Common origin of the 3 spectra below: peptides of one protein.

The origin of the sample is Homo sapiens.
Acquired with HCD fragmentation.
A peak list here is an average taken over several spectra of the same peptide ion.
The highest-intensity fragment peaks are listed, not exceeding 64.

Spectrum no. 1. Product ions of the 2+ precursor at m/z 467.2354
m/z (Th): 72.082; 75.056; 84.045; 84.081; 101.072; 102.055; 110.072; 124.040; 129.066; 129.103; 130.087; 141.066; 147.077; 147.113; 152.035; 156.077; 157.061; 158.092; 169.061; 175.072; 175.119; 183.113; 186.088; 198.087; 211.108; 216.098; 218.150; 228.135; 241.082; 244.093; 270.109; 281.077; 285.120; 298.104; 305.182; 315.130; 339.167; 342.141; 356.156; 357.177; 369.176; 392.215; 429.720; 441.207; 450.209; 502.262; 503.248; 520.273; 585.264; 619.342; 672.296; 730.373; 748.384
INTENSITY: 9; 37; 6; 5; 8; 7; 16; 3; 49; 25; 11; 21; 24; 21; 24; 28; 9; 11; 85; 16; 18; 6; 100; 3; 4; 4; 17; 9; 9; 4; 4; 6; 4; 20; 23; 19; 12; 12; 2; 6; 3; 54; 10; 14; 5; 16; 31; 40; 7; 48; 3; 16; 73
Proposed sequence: GQEVQSSAK
Conf.: firm, 99%
Next best: none found
Identified fragments: b2 = 186.088; b2-NH3 = 169.061; y7 = 748.384; y4 = 392.215; y6 = 619.342; y5 = 520.273; y5-NH3 = 503.248; y1-H2O = 129.103; int SS-CO = 147.077; y3 = 305.182; y1 = 147.113; b3-NH3 = 298.104; b3 = 315.130; y2 = 218.150; int SS = 175.072; y5-H2O = 502.262; y7-H2O = 730.373; int QEV-H2O = 339.167; y1-NH3 = 130.087; a2 = 158.092; y8-H2O(2+) = 429.720; int SS-H2O = 157.061; int VQ = 228.135; imm V = 72.082; imm Q = 101.072; imm E = 102.055; imm E-H2O = 84.045; int QEV = 357.177; imm K-NH3 = 84.081; int QS = 216.098; int QS-H2O = 198.087

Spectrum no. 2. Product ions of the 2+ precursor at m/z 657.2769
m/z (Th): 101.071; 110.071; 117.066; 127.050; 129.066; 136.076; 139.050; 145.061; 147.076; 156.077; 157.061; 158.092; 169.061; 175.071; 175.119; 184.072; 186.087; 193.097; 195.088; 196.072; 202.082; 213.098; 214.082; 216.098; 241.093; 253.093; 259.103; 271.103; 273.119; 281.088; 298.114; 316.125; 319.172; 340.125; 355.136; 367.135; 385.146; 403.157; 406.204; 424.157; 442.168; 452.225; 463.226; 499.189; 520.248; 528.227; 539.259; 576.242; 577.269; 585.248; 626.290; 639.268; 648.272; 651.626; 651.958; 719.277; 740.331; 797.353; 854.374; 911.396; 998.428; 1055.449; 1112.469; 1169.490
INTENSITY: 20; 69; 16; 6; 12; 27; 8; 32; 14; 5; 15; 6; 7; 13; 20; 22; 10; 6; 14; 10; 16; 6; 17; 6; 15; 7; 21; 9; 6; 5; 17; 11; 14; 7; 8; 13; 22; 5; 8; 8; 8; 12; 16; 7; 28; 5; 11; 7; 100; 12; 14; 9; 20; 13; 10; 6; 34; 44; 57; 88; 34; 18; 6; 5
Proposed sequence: GSGGGSGGGYGGGSGSR
Conf.: firm, 99%
Next best: none found
Identified fragments: y7 = 577.269; y11 = 911.396; y10 = 854.374; y9 = 797.353; y12 = 998.428; y8 = 740.331; b2 = 145.061; y6 = 520.248; imm Y = 136.076; b3-H2O = 184.072; b6-H2O = 385.146; b4 = 259.103; prec-H2O(2+) = 648.272; y1 = 175.119; y13 = 1055.449; b5-H2O = 298.114; b3 = 202.082; y5 = 463.226; a2 = 117.066; b4-H2O = 241.093; y3 = 319.172; y15(2+) = 585.248; b5 = 316.125; b7-H2O = 442.168; y4 = 406.204; b8-H2O = 499.189; y15-H2O(2+) = 576.242; b10-H2O = 719.277; y1-NH3 = 158.092; b2-H2O = 127.050; y14 = 1112.469; b6 = 403.157; y15 = 1169.490; y13(2+) = 528.227

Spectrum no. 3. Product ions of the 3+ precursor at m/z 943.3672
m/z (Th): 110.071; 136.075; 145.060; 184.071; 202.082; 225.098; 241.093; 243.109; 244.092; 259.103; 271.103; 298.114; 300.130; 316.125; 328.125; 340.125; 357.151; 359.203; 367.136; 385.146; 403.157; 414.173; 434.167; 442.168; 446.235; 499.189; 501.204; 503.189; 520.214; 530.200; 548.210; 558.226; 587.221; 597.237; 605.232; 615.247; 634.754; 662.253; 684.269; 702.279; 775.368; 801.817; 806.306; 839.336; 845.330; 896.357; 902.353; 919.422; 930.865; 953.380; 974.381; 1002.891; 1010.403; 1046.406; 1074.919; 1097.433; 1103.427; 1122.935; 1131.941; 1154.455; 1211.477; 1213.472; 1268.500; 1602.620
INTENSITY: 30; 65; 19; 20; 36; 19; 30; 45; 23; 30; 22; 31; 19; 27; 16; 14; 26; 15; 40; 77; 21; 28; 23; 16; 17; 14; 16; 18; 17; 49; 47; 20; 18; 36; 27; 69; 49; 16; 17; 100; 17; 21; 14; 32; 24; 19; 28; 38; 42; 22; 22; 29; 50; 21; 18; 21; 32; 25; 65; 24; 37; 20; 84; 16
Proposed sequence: GGSGGSYGGGSGSGGGSGGGYGGGSGGGHSGGSGGGHS
Conf.: firm, 99%
Next best: none found
Identified fragments: y9 = 702.279; y17 = 1268.500; b6-H2O = 385.146; y8 = 615.247; y31(2+) = 1131.941; imm Y = 136.075; y13 = 1010.403; y17(2+) = 634.754; b7-H2O = 548.210; y2 = 243.109; y25(2+) = 930.865; y16 = 1211.477; b3 = 202.082; y8-H2O = 597.237; y10 = 839.336; y30(2+) = 1103.427; b5-H2O = 298.114; b4-H2O = 241.093; b4 = 259.103; imm H = 110.071; y27(2+) = 1002.891; y5 = 414.173; y24(2+) = 902.353; b8-H2O = 605.232; b5 = 316.125; y4 = 357.151; y31-H2O(2+) = 1122.935; y15 = 1154.455; y22(2+) = 845.330; y26(2+) = 974.381; y12 = 953.380; y14 = 1097.433; y28(2+) = 1046.406; y21(2+) = 801.817; b6 = 403.157; y32(2+) = 1213.472; y7 = 558.226; b3-H2O = 184.071; y11 = 896.357; y2-H2O = 225.098; y3 = 300.130; int GS = 145.060; y29(2+) = 1074.919; y9-H2O = 684.269; y6 = 501.204; y21 = 1602.620; b9-H2O = 662.253; b11-H2O = 806.306

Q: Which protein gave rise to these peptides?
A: Keratin, type I cytoskeletal 9 (KRT9, P35527).

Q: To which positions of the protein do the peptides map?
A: GQEVQSSAK (360-368), GGSGGSYGGGSGSGGGSGGGYGGGSGGGHSGGSGGGHS (514-551), GSGGGSGGGYGGGSGSR (563-579).

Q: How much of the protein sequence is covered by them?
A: Covered: 64 of 623 residues = 10%.